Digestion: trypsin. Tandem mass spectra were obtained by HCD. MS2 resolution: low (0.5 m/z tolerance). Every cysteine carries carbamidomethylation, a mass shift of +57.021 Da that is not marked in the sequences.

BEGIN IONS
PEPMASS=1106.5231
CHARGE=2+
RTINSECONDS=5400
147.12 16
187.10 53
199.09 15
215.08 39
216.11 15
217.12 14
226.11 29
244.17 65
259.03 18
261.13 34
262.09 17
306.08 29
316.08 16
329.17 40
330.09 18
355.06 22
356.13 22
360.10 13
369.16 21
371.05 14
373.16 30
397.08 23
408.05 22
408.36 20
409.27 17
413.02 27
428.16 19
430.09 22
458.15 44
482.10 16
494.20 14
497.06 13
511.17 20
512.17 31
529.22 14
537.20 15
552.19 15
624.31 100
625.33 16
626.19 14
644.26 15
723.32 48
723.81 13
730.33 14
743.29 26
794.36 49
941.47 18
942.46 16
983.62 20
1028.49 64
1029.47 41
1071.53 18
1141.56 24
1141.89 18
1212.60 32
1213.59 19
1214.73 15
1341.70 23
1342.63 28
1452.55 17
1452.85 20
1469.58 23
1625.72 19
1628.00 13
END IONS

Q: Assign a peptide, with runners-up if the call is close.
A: DVNEEGVQEALSFAVSEFNK
Confidence: 0.99

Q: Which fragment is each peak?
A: y1 +K (147.12), y2 +N (261.13), y3 +F (408.05), y4 +E (537.20), y5 +S (624.31), y6 +V (723.32), y7 +A (794.36), y8 +F (941.47), y9 +S (1028.49), y10 +L (1141.56), y11 +A (1212.60), y12 +E (1341.70), y13 +Q (1469.58), y15 +GV (1625.72), b2 +DV (215.08), b3 +N (329.17), b4 +E (458.15), b6 +EG (644.26), b7 +V (743.29), b10 +QEA (1071.53), a2 (187.10), a4 (430.09), y5 isotope (625.33), y9 isotope (1029.47), y11 isotope (1213.59)

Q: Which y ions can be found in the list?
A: y1, y2, y3, y4, y5, y6, y7, y8, y9, y10, y11, y12, y13 and y15.

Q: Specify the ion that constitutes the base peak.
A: m/z 624.31 is labelled y5, which refers to the last 5 residues (SEFNK), charge 1+.

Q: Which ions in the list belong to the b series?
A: b2, b3, b4, b6, b7 and b10.